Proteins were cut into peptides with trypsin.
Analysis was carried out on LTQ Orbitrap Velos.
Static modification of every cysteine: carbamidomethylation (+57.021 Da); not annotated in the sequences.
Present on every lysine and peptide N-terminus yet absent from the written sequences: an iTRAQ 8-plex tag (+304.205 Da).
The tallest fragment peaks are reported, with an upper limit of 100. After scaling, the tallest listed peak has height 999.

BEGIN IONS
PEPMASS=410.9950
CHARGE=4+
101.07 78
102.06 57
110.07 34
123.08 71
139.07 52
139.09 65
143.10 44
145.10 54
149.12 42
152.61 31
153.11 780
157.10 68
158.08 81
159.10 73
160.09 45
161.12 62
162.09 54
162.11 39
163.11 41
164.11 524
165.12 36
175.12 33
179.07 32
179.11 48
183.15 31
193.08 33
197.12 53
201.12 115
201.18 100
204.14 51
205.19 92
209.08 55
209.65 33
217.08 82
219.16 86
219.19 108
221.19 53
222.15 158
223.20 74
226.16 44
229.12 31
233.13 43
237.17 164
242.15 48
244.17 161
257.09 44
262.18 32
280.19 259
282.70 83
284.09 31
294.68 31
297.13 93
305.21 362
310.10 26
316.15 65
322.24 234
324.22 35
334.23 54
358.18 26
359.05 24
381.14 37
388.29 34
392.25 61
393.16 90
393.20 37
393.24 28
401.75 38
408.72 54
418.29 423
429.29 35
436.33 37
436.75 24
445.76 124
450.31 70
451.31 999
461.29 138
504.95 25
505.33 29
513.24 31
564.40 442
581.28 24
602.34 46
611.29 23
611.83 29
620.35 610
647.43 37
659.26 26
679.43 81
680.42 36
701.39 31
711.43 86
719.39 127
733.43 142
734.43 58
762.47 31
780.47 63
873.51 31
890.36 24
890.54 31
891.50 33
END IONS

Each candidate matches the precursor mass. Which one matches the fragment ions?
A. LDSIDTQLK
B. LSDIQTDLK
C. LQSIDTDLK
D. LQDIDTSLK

B - LSDIQTDLK. Matched b and y ions stand at 7 for A, 10 for B, 7 for C and 5 for D.

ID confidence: 99%
Fragment assignments: 451.31 = y1, 226.16 = y1^2+, 564.40 = y2, 282.70 = y2^2+, 679.43 = y3, 780.47 = y4, 418.29 = b1, 505.33 = b2, 620.35 = b3, 733.43 = b4, 762.47 = y4-18, 891.50 = y5-17, 445.76 = y5-18^2+, 602.34 = b3-18, 316.15 = int SDI, 101.07 = imm(Q), 305.21 = tag ion